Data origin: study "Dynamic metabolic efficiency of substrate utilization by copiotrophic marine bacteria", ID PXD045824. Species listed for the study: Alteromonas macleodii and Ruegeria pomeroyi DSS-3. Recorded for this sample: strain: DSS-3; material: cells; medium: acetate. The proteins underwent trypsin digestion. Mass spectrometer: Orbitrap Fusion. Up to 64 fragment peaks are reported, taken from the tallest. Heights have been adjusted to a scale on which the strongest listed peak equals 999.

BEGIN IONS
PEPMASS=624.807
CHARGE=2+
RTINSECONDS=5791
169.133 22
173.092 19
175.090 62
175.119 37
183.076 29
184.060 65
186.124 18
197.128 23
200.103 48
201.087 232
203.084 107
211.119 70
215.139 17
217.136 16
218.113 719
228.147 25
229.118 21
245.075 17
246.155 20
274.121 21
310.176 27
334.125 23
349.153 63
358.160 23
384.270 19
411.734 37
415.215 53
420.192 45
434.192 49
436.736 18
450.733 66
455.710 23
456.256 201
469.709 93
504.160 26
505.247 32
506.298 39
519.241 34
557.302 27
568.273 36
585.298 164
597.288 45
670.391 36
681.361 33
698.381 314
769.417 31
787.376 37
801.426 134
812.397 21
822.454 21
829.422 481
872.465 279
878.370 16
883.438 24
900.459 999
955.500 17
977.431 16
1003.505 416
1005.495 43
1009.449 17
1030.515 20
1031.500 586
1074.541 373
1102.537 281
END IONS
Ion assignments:
y2 +AQ	218.113
y3 +M	349.153
y4 +A	420.192
b2 +AR	228.147
b4 +ID	456.256
b5 +E	585.298
b6 +L	698.381
b7 +M	829.422
b7(2+)	415.215
b8 +A	900.459
b8(2+)	450.733
b9 +M	1031.500
b10 +A	1102.537
y2-H2O	200.103
y2-NH3	201.087
b2-NH3	211.119
b5-NH3	568.273
b6-NH3	681.361
b7-NH3	812.397
b8-NH3	883.438
a5	557.302
a6	670.391
a7	801.426
a8	872.465
a9	1003.505
a10	1074.541
int(MA-CO)	175.090
int(MA)	203.084
int(ID)	229.118
int(DE)	245.075
int(AMA)	274.121
int(MAM)	334.125
int(IDE)	358.160
ID: ARIDELMAMAQ (confidence 0.99)
Mods: none
Explained intensity: 87%
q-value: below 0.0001
From protein: Lysozyme inhibitor LprI-like N-terminal domain-containing protein (SPO3347, Q5LN65)
Residues: 118-128